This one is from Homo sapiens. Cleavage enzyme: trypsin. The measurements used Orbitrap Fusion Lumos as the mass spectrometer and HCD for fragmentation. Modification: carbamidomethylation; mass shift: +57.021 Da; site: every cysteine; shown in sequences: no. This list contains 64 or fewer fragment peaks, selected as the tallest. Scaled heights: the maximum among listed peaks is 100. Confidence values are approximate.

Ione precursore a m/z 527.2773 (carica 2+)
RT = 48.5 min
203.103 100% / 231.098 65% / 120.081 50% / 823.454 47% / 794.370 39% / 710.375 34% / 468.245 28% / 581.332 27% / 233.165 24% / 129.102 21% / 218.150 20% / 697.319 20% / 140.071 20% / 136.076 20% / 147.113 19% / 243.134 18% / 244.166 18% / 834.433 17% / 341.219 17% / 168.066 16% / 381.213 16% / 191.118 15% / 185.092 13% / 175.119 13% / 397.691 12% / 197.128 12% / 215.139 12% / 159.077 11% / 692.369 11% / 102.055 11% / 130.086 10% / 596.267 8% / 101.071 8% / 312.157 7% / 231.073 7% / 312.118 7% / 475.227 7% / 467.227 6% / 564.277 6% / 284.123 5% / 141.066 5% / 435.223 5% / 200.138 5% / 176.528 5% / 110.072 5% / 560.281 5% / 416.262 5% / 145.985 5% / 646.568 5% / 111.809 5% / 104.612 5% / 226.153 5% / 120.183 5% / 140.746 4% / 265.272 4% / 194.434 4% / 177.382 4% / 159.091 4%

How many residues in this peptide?
The peptide is 9 residues long.

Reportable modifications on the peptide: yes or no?
No, none to report.

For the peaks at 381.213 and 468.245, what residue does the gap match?
Spacing 87.032 -> serine (S), residue mass 87.032.

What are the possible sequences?
TEIELSYAK (0.99)

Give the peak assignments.
203.103 a2, 231.098 b2, 823.454 y7, 710.375 y6, 468.245 y4, 581.332 y5, 129.102 y1-H2O, 218.150 y2, 136.076 Imm-Y, 147.113 y1, 243.134 internal EI, 381.213 y3, 215.139 internal EI-CO, 102.055 Imm-E, 130.086 y1-NH3, 435.223 internal LSYA, 200.138 y2-H2O

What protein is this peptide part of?
Formin-binding protein 1 (FNBP1, Q96RU3), residues 36 to 44.

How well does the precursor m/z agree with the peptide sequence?
Since the calculated m/z is 527.2768, the error works out to +1.0 ppm.